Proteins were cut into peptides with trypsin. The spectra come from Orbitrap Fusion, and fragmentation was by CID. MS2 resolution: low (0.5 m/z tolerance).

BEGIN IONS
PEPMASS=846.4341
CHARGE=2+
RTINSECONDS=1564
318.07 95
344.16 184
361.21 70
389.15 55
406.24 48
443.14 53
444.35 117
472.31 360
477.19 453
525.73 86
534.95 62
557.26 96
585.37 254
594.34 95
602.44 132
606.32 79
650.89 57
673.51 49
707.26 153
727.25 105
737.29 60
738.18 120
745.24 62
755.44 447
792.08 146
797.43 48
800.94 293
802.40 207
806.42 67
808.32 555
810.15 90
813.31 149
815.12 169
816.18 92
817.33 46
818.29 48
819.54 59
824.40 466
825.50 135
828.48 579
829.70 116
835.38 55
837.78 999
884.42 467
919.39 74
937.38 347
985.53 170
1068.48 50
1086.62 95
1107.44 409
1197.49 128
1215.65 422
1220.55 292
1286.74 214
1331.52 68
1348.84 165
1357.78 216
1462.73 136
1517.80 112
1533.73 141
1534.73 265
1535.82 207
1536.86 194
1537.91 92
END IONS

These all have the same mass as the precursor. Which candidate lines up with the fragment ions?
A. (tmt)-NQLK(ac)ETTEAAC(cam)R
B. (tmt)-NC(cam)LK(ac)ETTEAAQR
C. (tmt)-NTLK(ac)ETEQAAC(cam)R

Choose A, (tmt)-NQLK(ac)ETTEAAC(cam)R. Per candidate, the matched b and y ions number 20 for A, 5 for B and 9 for C.

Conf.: 99%
Identified fragments: precursor-H2O²⁺ (837.78), y7 (808.32), b5 (884.42), y4 (477.19), b4 (755.44), b8 (1215.65), y9 (1107.44), b2 (472.31), y8 (937.38), y10 (1220.55), b3 (585.37), b10 (1357.78), b9 (1286.74), b1 (344.16), b6 (985.53), y6 (707.26), a2 (444.35), b11 (1517.80), a3 (557.26), y2-NH3 (318.07), b7 (1086.62), y5 (606.32), y8-H2O (919.39), y11-NH3 (1331.52), b4-H2O (737.29), y3-NH3 (389.15), b7-H2O (1068.48), y3 (406.24)